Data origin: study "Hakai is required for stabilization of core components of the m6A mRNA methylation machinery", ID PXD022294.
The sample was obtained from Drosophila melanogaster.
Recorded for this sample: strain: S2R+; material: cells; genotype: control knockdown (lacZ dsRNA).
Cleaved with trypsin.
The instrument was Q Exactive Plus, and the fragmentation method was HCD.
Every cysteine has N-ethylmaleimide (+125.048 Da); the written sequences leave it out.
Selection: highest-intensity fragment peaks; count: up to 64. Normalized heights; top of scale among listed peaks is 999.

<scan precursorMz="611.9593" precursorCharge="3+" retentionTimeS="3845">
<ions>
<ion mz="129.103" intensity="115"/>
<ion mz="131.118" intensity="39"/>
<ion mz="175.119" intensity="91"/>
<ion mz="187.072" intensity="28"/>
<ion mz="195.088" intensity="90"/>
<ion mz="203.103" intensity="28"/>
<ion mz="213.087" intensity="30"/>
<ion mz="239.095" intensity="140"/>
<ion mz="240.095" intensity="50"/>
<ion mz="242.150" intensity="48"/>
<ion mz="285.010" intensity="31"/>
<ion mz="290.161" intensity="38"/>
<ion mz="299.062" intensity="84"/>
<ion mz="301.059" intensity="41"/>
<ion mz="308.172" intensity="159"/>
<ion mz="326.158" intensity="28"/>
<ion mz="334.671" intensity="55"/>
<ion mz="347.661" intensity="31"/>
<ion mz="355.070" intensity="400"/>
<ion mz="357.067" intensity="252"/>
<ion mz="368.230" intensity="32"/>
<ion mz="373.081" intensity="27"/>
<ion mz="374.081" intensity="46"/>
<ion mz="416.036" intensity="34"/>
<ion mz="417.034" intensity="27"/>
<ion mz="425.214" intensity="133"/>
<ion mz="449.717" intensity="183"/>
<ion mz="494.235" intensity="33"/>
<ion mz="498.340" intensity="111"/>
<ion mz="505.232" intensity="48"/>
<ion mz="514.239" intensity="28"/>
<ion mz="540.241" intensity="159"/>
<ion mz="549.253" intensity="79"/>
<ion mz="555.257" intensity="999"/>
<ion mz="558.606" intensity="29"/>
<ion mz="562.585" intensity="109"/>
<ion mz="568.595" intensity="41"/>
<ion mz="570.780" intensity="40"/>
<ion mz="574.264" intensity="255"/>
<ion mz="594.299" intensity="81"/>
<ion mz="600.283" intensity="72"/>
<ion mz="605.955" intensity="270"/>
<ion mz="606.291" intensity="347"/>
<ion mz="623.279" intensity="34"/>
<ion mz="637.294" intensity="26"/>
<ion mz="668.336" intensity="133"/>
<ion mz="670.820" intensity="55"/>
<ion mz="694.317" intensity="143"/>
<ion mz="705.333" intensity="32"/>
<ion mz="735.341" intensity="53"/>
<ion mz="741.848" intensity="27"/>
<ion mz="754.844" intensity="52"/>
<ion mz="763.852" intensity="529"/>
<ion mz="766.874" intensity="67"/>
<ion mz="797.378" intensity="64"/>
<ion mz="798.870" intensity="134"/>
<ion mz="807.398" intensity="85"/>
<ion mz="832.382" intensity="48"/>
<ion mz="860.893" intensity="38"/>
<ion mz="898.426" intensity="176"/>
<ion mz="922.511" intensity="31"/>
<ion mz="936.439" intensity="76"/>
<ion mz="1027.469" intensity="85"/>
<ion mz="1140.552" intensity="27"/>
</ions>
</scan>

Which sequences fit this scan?
LGHGEEALETEKDYSR, almost certain

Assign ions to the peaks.
175.119 is y1 | 187.072 is int. GE | 195.088 is int. GH | 290.161 is b3-18 | 308.172 is b3 | 326.158 is y5-17(2+) | 334.671 is y5(2+) | 347.661 is b7(2+) | 425.214 is y3 | 449.717 is y7(2+) | 494.235 is b5 | 505.232 is y8-18(2+) | 514.239 is y8(2+) | 540.241 is y4 | 555.257 is y14(3+) | 570.780 is y9(2+) | 574.264 is y15(3+) | 605.955 is precursor-18(3+) | 606.291 is precursor-18(3+) isotope | 623.279 is b6 | 668.336 is y5 | 670.820 is y11(2+) | 694.317 is b7 | 705.333 is b13(2+) | 735.341 is y12(2+) | 754.844 is y13-18(2+) | 763.852 is y13(2+) | 797.378 is y6 | 807.398 is b8 | 832.382 is y14(2+) | 860.893 is y15(2+) | 898.426 is y7 | 936.439 is b9 | 1027.469 is y8 | 1140.552 is y9